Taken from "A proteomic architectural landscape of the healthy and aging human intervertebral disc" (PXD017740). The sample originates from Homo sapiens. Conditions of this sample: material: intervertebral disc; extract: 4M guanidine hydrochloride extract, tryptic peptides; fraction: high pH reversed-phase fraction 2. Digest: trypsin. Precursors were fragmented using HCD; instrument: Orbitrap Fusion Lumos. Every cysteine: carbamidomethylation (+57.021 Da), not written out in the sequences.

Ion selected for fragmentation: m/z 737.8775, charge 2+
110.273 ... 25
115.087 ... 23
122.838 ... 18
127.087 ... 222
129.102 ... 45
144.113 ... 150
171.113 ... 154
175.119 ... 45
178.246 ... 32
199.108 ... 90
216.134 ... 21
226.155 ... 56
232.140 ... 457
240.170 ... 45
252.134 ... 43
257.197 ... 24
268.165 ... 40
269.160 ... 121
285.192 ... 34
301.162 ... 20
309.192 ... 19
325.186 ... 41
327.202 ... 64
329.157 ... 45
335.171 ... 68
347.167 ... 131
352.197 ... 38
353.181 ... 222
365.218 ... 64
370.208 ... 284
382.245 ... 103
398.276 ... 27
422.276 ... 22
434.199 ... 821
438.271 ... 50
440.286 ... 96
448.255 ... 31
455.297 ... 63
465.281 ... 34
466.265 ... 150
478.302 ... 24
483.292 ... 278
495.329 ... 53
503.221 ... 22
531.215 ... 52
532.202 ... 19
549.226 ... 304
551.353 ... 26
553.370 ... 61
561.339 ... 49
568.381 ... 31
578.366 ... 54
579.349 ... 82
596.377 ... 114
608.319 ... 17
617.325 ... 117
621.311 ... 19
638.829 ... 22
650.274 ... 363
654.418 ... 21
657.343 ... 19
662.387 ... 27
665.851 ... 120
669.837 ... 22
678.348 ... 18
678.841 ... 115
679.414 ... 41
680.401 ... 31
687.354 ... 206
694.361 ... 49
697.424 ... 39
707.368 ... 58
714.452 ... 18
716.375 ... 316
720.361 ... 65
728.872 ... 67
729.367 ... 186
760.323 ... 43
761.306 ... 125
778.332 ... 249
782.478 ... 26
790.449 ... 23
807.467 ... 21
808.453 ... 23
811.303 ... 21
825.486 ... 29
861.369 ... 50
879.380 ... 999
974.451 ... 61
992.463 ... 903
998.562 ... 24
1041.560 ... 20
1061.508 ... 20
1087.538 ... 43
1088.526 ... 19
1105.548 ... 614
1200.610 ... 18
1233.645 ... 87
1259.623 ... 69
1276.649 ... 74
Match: TPK(carb)LLTQTDSDGR (confidence 80%) / (carb)-TPKLLTQTDSDGR (confidence 10%)
The site of the modification is ambiguous.
From protein: Cartilage intermediate layer protein 1 (CILP, O75339)
Residues: 249-261
Neutral mass: 1473.740 Da
Peak identities, assuming the first: 171.113 = a2; 175.119 = y1; 199.108 = b2; 232.140 = y2; 257.197 = K(carb)L-CO internal; 269.160 = PK(carb) internal; 285.192 = K(carb)L internal; 329.157 = y3-H2O; 347.167 = y3; 352.197 = b3-H2O; 353.181 = b3-NH3; 370.208 = b3; 382.245 = PK(carb)L internal; 398.276 = K(carb)LL internal; 434.199 = y4; 455.297 = a4; 465.281 = b4-H2O; 466.265 = b4-NH3; 483.292 = b4; 495.329 = PK(carb)LL internal; 531.215 = y5-H2O; 532.202 = y5-NH3; 549.226 = y5; 568.381 = a5; 578.366 = b5-H2O; 579.349 = b5-NH3; 596.377 = b5; 638.829 = y11++; 650.274 = y6; 678.348 = y12-H2O++; 678.841 = y12-NH3++; 679.414 = b6-H2O; 680.401 = b6-NH3; 687.354 = y12++; 697.424 = b6; 728.872 = parent-H2O++; 729.367 = parent-NH3++; 760.323 = y7-H2O; 761.306 = y7-NH3; 778.332 = y7; 807.467 = b7-H2O; 808.453 = b7-NH3; 825.486 = b7; 861.369 = y8-H2O; 879.380 = y8; 974.451 = y9-H2O; 992.463 = y9; 1041.560 = b9; 1087.538 = y10-H2O; 1088.526 = y10-NH3; 1105.548 = y10; 1259.623 = y11-NH3; 1276.649 = y11